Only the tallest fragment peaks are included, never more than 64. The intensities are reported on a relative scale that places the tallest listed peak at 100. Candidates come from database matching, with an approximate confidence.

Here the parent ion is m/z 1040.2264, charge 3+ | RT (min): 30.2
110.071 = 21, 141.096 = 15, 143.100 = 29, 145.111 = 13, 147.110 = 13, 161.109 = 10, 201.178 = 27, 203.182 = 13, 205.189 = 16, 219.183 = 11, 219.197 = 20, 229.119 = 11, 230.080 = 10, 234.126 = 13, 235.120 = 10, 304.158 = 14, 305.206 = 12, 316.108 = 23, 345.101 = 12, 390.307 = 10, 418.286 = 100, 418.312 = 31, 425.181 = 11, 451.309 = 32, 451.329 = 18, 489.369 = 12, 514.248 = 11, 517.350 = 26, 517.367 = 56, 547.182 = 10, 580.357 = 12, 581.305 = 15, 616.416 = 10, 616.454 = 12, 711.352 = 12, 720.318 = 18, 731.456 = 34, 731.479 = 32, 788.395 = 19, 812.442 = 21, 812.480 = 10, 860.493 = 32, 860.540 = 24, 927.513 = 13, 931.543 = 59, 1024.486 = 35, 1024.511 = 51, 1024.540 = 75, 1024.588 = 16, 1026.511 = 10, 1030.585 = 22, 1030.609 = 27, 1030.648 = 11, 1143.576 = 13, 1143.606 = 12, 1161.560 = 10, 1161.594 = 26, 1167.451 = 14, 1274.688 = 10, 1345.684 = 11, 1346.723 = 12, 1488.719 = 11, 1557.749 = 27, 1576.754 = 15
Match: (+304.21)-LVVDEAVNDDNSVVALHPDTMEK(+304.21)
Confidence: confident, 99%
Molecular formula: C120[13C]14H220N34[15N]2O46S
Calculated monoisotopic mass: 3117.6114 Da
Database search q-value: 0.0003
Observed mass: 3117.657 Da
Order not fixed by the main ion series: L1-V2, V3-D4, N8-N11, S12-V14, P18-D19, T20-M21, E22-K23
Peaks accounted for: 1024.540 (y6) | 931.543 (b6) | 517.367 (b2) | 731.456 (b4) | 860.493 (b5) | 1030.609 (b7) | 1557.749 (b12-H2O) | 1161.594 (y7) | 812.442 (y4) | 110.071 (H immonium) | 581.305 (y7 2+) | 1143.576 (y7-H2O) | 489.369 (a2) | 345.101 (internal-NDD) | 580.357 (y2) | 1488.719 (b11) | 1345.684 (y9) | 1274.688 (y8) | 390.307 (a1)

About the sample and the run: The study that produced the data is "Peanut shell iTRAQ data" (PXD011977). Organism(s): Arachis hypogaea. Recorded for this sample: run type: fraction series; material: shell; extract: high-pH reversed-phase peptide fraction; itraq channels: mixed treatment conditions. Proteins were digested with trypsin. These spectra were measured on TripleTOF 5600.